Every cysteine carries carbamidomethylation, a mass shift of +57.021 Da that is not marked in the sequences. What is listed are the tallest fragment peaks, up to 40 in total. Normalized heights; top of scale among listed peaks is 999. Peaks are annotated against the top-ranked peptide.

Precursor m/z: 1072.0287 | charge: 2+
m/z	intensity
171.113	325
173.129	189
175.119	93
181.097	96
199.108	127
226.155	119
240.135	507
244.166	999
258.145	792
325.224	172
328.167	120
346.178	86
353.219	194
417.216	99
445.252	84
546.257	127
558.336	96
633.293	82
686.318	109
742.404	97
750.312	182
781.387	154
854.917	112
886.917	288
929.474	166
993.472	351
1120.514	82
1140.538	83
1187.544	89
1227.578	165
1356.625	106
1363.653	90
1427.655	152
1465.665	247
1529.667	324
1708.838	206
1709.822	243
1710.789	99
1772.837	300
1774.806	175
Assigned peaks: 171.113 [b2] | 181.097 [internal PT-H2O] | 199.108 [internal PT] | 226.155 [y2-H2O] | 240.135 [b3-H2O] | 244.166 [y2] | 258.145 [b3] | 328.167 [internal PTF-H2O] | 346.178 [internal PTF] | 353.219 [b4-H2O] | 417.216 [internal PTFA] | 546.257 [internal PTFAE] | 633.293 [internal PTFAES] | 750.312 [internal PDKFM(ox)D] | 781.387 [y6] | 854.917 [y15-CH4SO²⁺] | 886.917 [y15²⁺] | 929.474 [y8-CH4SO] | 993.472 [y8] | 1140.538 [y9] | 1227.578 [y10] | 1356.625 [y11] | 1363.653 [y12-CH4SO] | 1427.655 [y12] | 1772.837 [y15]
Rank 1: GLSIPTFAESFPDKFM(ox)DPK
Conf.: very high
Chemical formula: C99H147N21O30S; Monoisotopic mass: 2142.0343 Da; Backbone bonds with an ion: 10 of 18; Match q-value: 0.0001; Observed mass: 2142.043 Da

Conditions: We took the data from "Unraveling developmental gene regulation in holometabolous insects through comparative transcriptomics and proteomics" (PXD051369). Sample source (organism): Bombyx mori. The sample: material: whole animal; time: egg, freshly laid (white); stage: egg. Protease used: trypsin. Instrument: Orbitrap Exploris 480 (fragmentation by HCD).